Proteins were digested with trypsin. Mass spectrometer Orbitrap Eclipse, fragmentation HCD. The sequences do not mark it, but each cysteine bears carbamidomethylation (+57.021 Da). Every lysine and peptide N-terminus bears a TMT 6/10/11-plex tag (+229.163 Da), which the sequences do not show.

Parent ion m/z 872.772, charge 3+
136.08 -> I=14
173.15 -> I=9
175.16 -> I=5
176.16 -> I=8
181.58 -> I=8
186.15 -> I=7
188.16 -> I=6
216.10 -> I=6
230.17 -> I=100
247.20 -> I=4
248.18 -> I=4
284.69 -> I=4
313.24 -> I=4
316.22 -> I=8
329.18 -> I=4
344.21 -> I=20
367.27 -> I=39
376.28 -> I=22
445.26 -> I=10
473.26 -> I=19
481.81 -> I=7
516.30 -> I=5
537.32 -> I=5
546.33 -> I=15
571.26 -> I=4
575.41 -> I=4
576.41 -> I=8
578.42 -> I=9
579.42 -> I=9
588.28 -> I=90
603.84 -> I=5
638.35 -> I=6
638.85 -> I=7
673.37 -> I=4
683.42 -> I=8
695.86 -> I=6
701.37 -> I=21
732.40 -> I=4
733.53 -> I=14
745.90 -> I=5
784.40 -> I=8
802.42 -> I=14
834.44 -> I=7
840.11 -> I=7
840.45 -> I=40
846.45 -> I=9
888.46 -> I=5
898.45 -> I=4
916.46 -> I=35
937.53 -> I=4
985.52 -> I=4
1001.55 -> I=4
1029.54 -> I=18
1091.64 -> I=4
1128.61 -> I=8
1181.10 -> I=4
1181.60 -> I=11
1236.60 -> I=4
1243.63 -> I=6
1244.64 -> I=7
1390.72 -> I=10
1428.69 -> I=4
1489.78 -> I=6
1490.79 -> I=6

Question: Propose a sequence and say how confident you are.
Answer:
- NEDITNLVDS[+79.9663]DENDKK (confident, 99%)

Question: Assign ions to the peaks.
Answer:
230.17 intact tag
588.28 b3
367.27 y2^2
916.46 b6
376.28 y1
701.37 b4
344.21 b1
473.26 b2
1029.54 b7
546.33 y5^2
802.42 b5
733.53 y2
1390.72 y8-H3PO4
445.26 a2
316.22 a1
1128.61 b8
784.40 b5-H2O
840.11 precursor-H3PO4^3
1244.64 b9 isotope
638.85 y7-H3PO4^2 isotope
481.81 y4^2
1243.63 b9
1490.79 y9-H3PO4 isotope
216.10 int. TN
695.86 y8-H3PO4^2
638.35 y7-H3PO4^2
1489.78 y9-H3PO4
603.84 y6^2
537.32 y5-H2O^2
888.46 a6
1001.55 a7
1091.64 y5
898.45 b6-H2O
673.37 a4
571.26 b3-NH3
329.18 int. ITN

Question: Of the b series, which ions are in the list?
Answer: b1, b2, b3, b4, b5, b6, b7, b8 and b9.

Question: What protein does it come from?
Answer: RNA helicase (PF3D7_1030100, Q8IJA4), residues 124 to 139.